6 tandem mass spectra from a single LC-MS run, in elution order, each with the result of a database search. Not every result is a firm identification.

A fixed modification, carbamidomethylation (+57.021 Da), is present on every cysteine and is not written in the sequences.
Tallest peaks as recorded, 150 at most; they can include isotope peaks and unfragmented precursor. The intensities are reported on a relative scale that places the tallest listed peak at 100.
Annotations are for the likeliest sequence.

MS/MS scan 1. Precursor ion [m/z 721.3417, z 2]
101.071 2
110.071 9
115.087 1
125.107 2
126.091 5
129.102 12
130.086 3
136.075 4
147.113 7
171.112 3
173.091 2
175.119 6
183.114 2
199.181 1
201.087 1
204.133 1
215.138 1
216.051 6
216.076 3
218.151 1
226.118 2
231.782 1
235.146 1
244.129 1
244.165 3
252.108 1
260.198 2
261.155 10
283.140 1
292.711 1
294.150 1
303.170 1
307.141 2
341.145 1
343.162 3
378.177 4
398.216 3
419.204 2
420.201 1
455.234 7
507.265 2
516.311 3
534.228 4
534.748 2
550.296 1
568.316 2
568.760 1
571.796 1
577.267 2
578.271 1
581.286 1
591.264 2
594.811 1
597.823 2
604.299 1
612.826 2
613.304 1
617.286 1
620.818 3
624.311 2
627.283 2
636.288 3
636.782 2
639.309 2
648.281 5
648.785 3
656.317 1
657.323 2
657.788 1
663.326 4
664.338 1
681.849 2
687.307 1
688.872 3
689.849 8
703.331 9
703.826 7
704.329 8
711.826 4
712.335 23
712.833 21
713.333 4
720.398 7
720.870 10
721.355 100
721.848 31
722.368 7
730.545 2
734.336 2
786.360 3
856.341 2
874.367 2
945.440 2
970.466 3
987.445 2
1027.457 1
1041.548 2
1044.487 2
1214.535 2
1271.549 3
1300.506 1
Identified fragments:
712.335,parent-H2O++
712.833,parent-H2O++ isotope
129.102,y1-H2O+
261.155,y2+
110.071,H immonium
147.113,y1+
455.234,y4+
648.281,b11++
713.333,parent-H2O++ 2nd isotope
130.086,y1-NH3+
171.112,b1+
1271.549,y11+
636.288,y11++
343.162,b3+
398.216,y3+
970.466,y8+
648.785,b11++ isotope
568.316,y5+
591.264,b10++
627.283,y11-H2O++
856.341,b7-H2O+
987.445,b8+
1214.535,y10+
1044.487,b9+
874.367,b7+
1027.457,b9-NH3+
244.129,y2-NH3+
Likeliest peptide: (ac)-KGDECELLGHNK (prob. 90%)

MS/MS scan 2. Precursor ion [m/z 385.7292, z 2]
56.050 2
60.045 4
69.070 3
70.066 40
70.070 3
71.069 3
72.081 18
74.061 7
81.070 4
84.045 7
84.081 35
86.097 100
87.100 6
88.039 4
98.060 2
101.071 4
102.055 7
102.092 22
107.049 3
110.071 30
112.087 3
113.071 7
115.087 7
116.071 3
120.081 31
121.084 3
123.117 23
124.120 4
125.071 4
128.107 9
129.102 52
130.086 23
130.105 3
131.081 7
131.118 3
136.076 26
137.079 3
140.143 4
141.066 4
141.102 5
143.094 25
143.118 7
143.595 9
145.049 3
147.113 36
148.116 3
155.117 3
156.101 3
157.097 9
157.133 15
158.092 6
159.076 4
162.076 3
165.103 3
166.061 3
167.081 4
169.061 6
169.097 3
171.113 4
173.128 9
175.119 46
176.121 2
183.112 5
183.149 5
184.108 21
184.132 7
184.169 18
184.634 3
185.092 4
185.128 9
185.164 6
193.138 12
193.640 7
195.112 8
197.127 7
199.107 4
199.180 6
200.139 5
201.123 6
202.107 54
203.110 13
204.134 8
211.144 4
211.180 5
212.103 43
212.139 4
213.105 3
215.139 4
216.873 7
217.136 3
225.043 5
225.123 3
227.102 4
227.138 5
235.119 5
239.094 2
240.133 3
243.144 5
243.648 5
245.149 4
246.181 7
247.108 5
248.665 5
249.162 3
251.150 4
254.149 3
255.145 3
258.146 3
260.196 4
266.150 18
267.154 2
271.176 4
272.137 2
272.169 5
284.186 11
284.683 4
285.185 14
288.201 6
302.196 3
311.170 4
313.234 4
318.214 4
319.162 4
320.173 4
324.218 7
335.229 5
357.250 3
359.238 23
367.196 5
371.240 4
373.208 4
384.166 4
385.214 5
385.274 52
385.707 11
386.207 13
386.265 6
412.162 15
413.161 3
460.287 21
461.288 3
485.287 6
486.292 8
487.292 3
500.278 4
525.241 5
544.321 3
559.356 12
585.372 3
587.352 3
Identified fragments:
86.097,L/I immonium
175.119,y1+
212.103,b2+
70.066,a1+
359.238,y3+
460.287,y4+
184.108,a2+
72.081,V immonium
559.356,y5+
74.061,T immonium
87.100,L/I immonium isotope
158.092,y1-NH3+
288.201,y2+
311.170,b3+
271.176,y2-NH3+
213.105,b2+ isotope
461.288,y4+ isotope
112.087,R-NH3 immonium
71.069,a1+ isotope
98.060,b1+
176.121,y1+ isotope
Likeliest peptide: (+26)-ANVTAIR (prob. 85%); alternatively another sequence or form (prob. 15%)

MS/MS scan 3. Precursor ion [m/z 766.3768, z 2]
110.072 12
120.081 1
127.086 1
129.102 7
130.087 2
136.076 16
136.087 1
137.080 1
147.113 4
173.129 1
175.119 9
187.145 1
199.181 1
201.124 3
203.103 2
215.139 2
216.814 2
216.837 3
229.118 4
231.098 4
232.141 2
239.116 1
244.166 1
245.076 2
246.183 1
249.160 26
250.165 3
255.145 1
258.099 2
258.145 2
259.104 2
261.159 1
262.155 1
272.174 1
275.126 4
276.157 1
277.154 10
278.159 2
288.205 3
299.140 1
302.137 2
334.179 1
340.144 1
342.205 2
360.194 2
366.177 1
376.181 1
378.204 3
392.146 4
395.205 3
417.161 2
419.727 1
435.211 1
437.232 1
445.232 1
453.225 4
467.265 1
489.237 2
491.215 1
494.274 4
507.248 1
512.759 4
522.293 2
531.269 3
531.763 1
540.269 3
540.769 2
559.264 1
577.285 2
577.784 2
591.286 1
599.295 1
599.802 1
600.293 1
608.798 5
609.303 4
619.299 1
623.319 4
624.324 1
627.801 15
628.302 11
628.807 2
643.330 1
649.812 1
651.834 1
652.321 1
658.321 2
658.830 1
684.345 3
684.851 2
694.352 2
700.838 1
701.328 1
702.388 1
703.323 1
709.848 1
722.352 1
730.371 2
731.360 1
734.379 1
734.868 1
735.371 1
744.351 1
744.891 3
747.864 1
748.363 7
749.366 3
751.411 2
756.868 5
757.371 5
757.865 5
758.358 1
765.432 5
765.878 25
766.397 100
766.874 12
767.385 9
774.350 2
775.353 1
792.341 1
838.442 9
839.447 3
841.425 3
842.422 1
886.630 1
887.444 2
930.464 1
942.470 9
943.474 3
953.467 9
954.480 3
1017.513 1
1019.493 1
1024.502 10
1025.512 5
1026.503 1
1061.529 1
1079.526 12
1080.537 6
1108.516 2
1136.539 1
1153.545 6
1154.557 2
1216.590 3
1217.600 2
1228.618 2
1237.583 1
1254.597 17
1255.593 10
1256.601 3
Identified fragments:
249.160,a2+
765.878,parent++
1254.597,y11+
136.076,Y immonium
627.801,y11++
628.302,y11++ isotope
1024.502,y9+
1255.593,y11+ isotope
277.154,b2+
953.467,y8+
175.119,y1+
838.442,y7+
1153.545,y10+
1025.512,y9+ isotope
757.371,parent-H2O++ isotope
756.868,parent-H2O++
757.865,parent-H2O++ 2nd isotope
231.098,int. TE
494.274,y4+
229.118,int. EV
623.319,y5+
512.759,y9++
395.205,y3+
684.345,y12++
250.165,a2+ isotope
201.124,int. EV-CO
839.447,y7+ isotope
1256.601,y11+ 2nd isotope
378.204,b3+
577.285,y10++
628.807,y11++ 2nd isotope
1154.557,y10+ isotope
751.411,y6+
302.137,int. TEA
360.194,b3-H2O+
232.141,y2+
684.851,y12++ isotope
258.145,int. KE
489.237,b4-H2O+
577.784,y10++ isotope
203.103,int. TE-CO
278.159,b2+ isotope
215.139,int. IT
417.161,int. TEAD
137.080,Y immonium isotope
619.299,y11-NH3++
1237.583,y11-NH3+
734.379,y6-NH3+
507.248,b4+
624.324,y5+ isotope
187.145,int. IT-CO
419.727,y7++
1136.539,b10+
Likeliest peptide: YITEADSKEVYGR via the M+1 peak (prob. 99%)

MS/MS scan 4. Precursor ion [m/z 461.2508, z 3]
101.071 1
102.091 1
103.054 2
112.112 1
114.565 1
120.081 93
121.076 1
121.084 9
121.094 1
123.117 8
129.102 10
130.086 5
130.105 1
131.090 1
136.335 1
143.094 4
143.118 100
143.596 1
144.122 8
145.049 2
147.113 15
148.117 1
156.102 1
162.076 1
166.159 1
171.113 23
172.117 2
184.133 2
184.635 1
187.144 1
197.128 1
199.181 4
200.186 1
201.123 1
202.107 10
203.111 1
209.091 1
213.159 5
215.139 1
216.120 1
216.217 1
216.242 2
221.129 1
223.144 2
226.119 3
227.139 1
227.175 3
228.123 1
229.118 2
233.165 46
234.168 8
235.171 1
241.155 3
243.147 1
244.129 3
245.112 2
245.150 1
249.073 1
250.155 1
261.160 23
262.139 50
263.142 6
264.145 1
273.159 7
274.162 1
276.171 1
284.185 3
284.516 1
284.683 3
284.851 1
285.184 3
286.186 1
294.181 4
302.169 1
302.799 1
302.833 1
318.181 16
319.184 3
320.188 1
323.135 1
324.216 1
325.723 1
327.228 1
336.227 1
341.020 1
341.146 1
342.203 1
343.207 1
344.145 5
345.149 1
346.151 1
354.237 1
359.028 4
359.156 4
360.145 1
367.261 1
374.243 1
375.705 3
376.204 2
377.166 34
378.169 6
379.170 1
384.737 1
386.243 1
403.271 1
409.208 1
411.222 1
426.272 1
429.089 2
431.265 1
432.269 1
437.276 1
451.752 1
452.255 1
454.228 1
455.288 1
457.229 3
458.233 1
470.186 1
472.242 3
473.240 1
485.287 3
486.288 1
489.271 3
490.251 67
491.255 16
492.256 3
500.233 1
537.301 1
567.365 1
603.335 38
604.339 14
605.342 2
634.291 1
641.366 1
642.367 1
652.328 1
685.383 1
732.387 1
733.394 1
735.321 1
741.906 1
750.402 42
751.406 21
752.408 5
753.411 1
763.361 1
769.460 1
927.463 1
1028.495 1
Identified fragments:
120.081,F immonium
147.113,y1+
129.102,y1-H2O+
121.084,F immonium isotope
213.159,a2+
130.086,y1-NH3+
294.181,y2+
241.155,b2+
223.144,b2-H2O+
112.112,a1+
148.117,y1+ isotope
437.276,b4-H2O+
101.071,Q immonium
652.328,y5+
336.227,b3-H2O+
130.105,y1-H2O+ isotope
537.301,y4+
455.288,b4+
276.171,y2-H2O+
409.208,y3+
131.090,y1-NH3+ isotope
763.361,y6-NH3+
1028.495,y8+
354.237,b3+
927.463,y7+
Likeliest peptide: (+26)-ITITFQDKDFK (prob. 25%); alternatively another sequence or form (prob. 75%)

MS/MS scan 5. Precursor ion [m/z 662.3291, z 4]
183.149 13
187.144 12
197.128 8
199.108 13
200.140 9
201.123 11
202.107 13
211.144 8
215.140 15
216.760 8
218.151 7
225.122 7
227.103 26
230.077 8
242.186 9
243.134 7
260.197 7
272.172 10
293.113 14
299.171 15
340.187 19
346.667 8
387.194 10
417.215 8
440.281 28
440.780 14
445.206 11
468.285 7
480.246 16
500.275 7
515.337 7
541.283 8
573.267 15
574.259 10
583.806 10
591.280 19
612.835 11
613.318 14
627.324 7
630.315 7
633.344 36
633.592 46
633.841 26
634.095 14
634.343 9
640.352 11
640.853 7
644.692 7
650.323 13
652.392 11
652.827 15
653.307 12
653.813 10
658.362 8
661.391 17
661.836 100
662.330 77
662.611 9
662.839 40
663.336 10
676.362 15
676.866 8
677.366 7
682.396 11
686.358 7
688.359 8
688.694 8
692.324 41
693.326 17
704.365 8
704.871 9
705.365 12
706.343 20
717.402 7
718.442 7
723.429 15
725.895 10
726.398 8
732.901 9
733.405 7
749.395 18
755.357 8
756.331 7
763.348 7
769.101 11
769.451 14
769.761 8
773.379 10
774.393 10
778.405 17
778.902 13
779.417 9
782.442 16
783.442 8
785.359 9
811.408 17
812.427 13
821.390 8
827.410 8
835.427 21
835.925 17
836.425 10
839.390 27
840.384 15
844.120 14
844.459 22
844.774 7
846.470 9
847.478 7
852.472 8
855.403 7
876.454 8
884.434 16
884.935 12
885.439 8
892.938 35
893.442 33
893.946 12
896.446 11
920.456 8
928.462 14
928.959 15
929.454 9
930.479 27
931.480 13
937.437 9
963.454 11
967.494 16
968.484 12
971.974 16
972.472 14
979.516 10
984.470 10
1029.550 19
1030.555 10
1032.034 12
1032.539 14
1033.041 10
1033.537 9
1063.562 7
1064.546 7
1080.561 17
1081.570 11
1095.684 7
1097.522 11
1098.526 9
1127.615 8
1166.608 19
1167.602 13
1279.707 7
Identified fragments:
662.330,parent++++
892.938,y15++
893.442,y15++ isotope
930.479,y8+
835.427,y14++
591.280,b5+
1166.608,y10+
1029.550,y9+
778.405,y13++
835.925,y14++ isotope
884.434,y15-NH3++
971.974,y17++
928.959,y16++ isotope
573.267,b5-H2O+
299.171,b3+
928.462,y16++
972.472,y17++ isotope
1167.602,y10+ isotope
931.480,y8+ isotope
778.902,y13++ isotope
893.946,y15++ 2nd isotope
884.935,y15-NH3++ isotope
640.352,y11++
963.454,y17-NH3++
445.206,b4-NH3+
836.425,y14++ 2nd isotope
773.379,b7-H2O+
574.259,b5-NH3+
583.806,y10++
1030.555,y9+ isotope
242.186,y2-H2O+
704.871,y12++
929.454,y16++ 2nd isotope
704.365,b6+
658.362,y5+
885.439,y15-NH3++ 2nd isotope
260.197,y2+
1279.707,y11+
686.358,b6-H2O+
630.315,y22++++
640.853,y11++ isotope
Likeliest peptide: QGLYELSAN(deam)NFELHVSQGNHFIK (prob. 90%); alternatively QGLYELSANN(deam)FELHVSQGNHFIK (prob. 5%)
The fragments leave the site open.

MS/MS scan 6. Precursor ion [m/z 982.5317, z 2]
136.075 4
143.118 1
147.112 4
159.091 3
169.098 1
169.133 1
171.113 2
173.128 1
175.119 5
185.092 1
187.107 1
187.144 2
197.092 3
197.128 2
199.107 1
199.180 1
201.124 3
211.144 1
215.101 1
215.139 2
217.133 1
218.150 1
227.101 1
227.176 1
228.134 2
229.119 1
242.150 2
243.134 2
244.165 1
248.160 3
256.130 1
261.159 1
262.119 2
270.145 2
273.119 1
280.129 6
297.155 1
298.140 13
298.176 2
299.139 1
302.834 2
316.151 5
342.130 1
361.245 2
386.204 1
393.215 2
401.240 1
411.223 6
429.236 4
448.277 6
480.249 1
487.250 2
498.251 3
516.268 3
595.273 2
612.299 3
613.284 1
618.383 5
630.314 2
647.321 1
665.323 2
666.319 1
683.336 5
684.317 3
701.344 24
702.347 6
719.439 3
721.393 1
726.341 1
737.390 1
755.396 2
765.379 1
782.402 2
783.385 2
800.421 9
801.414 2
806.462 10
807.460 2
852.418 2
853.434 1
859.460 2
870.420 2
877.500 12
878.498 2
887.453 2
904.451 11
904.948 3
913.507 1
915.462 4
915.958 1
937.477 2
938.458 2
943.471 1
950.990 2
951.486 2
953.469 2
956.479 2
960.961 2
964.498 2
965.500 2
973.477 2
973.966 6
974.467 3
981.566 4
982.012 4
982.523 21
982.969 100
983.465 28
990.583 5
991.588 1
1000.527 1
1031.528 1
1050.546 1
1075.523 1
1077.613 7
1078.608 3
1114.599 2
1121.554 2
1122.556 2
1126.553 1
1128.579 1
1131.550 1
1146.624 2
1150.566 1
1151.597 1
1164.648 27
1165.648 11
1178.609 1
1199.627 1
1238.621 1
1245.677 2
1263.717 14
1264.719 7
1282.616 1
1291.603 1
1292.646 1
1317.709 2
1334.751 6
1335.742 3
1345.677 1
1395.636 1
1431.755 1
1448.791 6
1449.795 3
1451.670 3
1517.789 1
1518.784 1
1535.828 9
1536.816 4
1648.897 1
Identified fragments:
1164.648,y12+
701.344,b7+
1263.717,y13+
298.140,b3-H2O+
877.500,y9+
1165.648,y12+ isotope
806.462,y8+
1535.828,y16+
800.421,b8+
1077.613,y11+
1264.719,y13+ isotope
1334.751,y14+
411.223,b4-H2O+
702.347,b7+ isotope
448.277,y4+
1448.791,y15+
618.383,y6+
990.583,y10+
683.336,b7-H2O+
316.151,b3+
429.236,b4+
147.112,y1+
719.439,y7+
612.299,b6-H2O+
684.317,b7-NH3+
1078.608,y11+ isotope
248.160,y2+
516.268,b5+
197.092,b2-H2O+
498.251,b5-H2O+
1449.795,y15+ isotope
201.124,int. LS
807.460,y8+ isotope
887.453,b9+
878.498,y9+ isotope
783.385,b8-NH3+
361.245,y3+
197.128,int. TL-H2O
215.139,int. TL
630.314,b6+
956.479,b10-H2O+
1146.624,y12-H2O+
782.402,b8-H2O+
187.144,int. TL-CO
171.113,int. AV
870.420,b9-NH3+
187.107,a2+
215.101,b2+
173.128,int. LS-CO
273.119,int. SNA
1648.897,y17+
386.204,int. LSNA
143.118,int. AV-CO
1431.755,y15-NH3+
401.240,a4+
613.284,b6-NH3+
991.588,y10+ isotope
Likeliest peptide: (ac)-ATTLSNAVSSLASTGLSLTK (prob. 35%); alternatively another sequence or form (prob. 65%)

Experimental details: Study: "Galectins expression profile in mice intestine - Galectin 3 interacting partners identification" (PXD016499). organism=Mus musculus. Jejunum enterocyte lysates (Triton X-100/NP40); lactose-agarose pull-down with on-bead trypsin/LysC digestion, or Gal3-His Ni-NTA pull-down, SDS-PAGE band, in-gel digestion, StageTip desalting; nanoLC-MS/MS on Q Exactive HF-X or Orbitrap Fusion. Sample details: strain: C57BL/6; material: jejunum enterocytes. Proteins were cut into peptides with trypsin. Ion dissociation was performed by HCD.